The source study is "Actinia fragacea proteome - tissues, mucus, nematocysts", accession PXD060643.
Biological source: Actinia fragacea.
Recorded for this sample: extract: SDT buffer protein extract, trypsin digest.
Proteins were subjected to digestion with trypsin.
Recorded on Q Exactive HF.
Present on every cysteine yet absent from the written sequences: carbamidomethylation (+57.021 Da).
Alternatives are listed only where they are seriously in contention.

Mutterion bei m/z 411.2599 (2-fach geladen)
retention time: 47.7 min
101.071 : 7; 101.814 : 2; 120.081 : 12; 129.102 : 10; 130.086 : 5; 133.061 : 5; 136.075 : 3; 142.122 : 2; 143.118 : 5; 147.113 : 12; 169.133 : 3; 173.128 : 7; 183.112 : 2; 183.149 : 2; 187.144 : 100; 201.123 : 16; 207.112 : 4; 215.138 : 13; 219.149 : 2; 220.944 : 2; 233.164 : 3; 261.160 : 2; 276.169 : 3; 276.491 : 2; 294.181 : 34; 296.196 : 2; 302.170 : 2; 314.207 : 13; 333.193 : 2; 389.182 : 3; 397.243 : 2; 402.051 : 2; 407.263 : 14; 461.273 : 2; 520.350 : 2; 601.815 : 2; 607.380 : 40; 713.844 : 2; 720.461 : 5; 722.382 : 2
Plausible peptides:
1) TLSIIFK | tentative, 50%
2) TISLLFK | tentative, 50%
I/L variants: identical fragment masses.
Observed mass: 820.505 Da
Explained peaks for the first candidate: y1 147.113; y2 294.181; y3 407.263; y4 520.350; y5 607.380; y6 720.461; b2 215.138; b3 302.170; y1-H2O 129.102; y1-NH3 130.086; y2-H2O 276.169; b4-H2O 397.243; a2 187.144; internal LS-CO 173.128; internal LS-H2O 183.112; internal LS 201.123; internal IF-CO 233.164; internal IF 261.160; internal LSI-H2O 296.196; internal LSI 314.207; internal SIIF 461.273; F immonium 120.081